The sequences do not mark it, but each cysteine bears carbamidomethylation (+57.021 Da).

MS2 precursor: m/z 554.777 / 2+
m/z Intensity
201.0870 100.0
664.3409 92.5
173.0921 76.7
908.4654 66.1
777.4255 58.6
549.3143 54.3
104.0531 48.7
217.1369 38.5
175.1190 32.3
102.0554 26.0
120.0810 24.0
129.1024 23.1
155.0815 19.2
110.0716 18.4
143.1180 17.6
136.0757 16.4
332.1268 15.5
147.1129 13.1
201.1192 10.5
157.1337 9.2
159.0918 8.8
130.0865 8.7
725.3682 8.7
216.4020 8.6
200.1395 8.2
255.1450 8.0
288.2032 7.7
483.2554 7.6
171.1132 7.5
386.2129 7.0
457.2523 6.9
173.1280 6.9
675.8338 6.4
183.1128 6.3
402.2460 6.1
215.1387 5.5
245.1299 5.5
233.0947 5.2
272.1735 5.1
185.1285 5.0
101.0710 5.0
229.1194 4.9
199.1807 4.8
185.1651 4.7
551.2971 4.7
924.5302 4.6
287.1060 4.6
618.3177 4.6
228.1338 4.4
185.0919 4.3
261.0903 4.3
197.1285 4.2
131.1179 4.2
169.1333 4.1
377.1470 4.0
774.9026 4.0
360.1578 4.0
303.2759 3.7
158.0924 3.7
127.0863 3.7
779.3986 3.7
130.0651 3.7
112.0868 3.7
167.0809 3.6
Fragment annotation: 175.1190 is y1, 288.2032 is y2, 402.2460 is y3, 549.3143 is y4, 664.3409 is y5, 777.4255 is y6, 908.4654 is y7, 201.0870 is b2, 332.1268 is b3, 158.0924 is y1-NH3, 173.0921 is a2, 200.1395 is int. NI-CO, 217.1369 is int. MI-CO, 228.1338 is int. NI, 229.1194 is int. ID, 233.0947 is int. EM-CO, 245.1299 is int. MI, 261.0903 is int. EM, 360.1578 is int. MID, 377.1470 is int. DFN, 102.0554 is imm E, 104.0531 is imm M, 112.0868 is imm R-NH3, 120.0810 is imm F
Plausible peptides:
- AEMIDFNIR	0.99
Modified residues: none; Formula: C48H77N13O15S; Calculated mass: 1107.5383 Da; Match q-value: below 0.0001; From protein: Junctional adhesion molecule B (JAM2, P57087); Protein positions: 87-95; Organism: Homo sapiens; Measured neutral mass: 1107.539 Da; Order taken from the database: A1-E2

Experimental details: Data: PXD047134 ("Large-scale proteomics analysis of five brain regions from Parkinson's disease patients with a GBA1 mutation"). organism=Homo sapiens. Sample details: material: brain tissue; clinical group: idiopathic Parkinson's disease. Digestion protease: trypsin. The fragmentation method was HCD, and the measurements were made on Q Exactive HF.